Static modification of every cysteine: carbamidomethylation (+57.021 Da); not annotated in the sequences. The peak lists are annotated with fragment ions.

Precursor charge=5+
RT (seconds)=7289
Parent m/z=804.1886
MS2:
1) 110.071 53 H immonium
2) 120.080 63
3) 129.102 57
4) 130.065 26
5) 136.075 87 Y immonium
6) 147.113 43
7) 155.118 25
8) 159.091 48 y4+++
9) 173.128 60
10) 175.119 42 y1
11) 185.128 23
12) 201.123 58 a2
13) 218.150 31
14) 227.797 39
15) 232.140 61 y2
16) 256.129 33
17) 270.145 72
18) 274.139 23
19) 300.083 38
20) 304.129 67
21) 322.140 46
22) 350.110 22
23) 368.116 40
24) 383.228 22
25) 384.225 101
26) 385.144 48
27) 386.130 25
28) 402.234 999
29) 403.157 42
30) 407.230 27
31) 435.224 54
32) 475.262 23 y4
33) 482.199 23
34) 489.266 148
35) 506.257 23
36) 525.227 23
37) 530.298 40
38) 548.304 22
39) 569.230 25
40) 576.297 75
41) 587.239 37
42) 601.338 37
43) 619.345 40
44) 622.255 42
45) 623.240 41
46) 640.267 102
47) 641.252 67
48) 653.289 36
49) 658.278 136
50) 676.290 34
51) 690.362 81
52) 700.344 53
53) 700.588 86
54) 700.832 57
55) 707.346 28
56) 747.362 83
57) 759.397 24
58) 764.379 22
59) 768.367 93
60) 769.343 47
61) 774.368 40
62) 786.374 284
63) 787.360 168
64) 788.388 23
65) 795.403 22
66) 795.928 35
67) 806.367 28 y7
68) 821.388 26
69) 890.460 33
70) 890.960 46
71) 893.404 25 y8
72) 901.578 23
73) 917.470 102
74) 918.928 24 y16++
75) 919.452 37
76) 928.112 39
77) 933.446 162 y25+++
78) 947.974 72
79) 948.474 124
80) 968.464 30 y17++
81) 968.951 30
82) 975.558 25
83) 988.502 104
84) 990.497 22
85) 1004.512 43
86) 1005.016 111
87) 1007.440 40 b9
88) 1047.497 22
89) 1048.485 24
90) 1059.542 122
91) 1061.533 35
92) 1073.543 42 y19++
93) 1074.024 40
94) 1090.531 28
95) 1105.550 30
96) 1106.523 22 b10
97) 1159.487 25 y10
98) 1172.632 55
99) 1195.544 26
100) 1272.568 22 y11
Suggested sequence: LDGSEVGYWVLPPSQDQPLVEANHLLHESDTDKDGR
Estimated probability: 0.90
Molecular formula: C175H266N48O61
Precursor mass error: -3.0 ppm
Cleavages seen: 13 of 35
From protein: Reticulocalbin-3 (Rcn3, Q8BH97)
Protein's organism: Mus musculus
Stretches of unproven order: L1-W9, P12-Q17, P18-L19, E21-L25, H27-E28, D30-D32, K33-D34

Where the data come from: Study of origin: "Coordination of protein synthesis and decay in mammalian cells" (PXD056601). Taxon: Mus musculus. The protease used was trypsin. Fragmentation by HCD; spectra measured on Orbitrap Exploris 480.